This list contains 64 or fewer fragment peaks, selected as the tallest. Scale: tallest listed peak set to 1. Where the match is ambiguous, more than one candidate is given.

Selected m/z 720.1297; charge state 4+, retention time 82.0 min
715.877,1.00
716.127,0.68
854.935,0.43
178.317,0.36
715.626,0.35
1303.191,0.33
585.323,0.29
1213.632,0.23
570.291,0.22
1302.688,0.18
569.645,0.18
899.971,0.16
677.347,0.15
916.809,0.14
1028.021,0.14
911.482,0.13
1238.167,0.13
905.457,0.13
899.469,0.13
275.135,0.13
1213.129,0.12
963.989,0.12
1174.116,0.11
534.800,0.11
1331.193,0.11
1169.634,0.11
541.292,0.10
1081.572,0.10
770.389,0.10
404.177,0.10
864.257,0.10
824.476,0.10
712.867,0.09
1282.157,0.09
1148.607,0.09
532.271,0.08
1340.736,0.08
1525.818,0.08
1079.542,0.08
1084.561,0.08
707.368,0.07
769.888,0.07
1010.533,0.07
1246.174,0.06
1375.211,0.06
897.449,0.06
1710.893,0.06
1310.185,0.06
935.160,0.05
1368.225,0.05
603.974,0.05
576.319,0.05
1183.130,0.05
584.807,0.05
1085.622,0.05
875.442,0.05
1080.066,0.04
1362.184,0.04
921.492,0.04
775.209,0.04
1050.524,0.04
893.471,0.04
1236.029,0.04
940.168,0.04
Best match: EAGEKIVDLLTPGNANASEQLKEHVSK
Confidence: very strong, 99%
Other contenders: none
Mods: none | Chemical formula: C123H205N35O44 | Backbone bonds with an ion: 18 of 26 | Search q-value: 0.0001 | Precursor neutral mass: 2876.490 Da | Residues whose order the peaks leave open: A2-G3, I6-D8, P12-G13, N16-A17, H24-V25, S26-K27
Ions assigned:
ion	m/z
y16²⁺	854.935
y16³⁺	570.291
y17²⁺	905.457
y17³⁺	603.974
y23²⁺	1246.174
z7	824.476
z9	1081.572
z9²⁺	541.292
z10²⁺	584.807
z12²⁺	677.347
z13²⁺	712.867
z14²⁺	769.888
z17²⁺	897.449
z19²⁺	1010.533
z22²⁺	1174.116
z23²⁺	1238.167
z24²⁺	1302.688
z26³⁺	911.482
b10²⁺	534.800
b11	1169.634
b11²⁺	585.323
c3	275.135
c4	404.177
c5	532.271
c10	1085.622
c13	1340.736
c15	1525.818
c17	1710.893
c18²⁺	899.469
c19²⁺	963.989
c20²⁺	1028.021
c21²⁺	1084.561
c22²⁺	1148.607
c23²⁺	1213.129
c25²⁺	1331.193
b11-H2O²⁺	576.319
p-H2O⁴⁺	715.626
p-NH3⁴⁺	715.877
p-NH3⁴⁺ iso1	716.127
z14²⁺ iso1	770.389
c18²⁺ iso1	899.971
c23²⁺ iso1	1213.632
z24²⁺ iso1	1303.191

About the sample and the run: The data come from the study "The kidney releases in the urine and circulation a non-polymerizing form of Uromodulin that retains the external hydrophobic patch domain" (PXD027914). Conditions of this sample: organism: Homo sapiens; method: Orbitrap Fusion Lumos, trypsin digest, EThcD. Cleavage enzyme: trypsin. Fragmented using EThcD.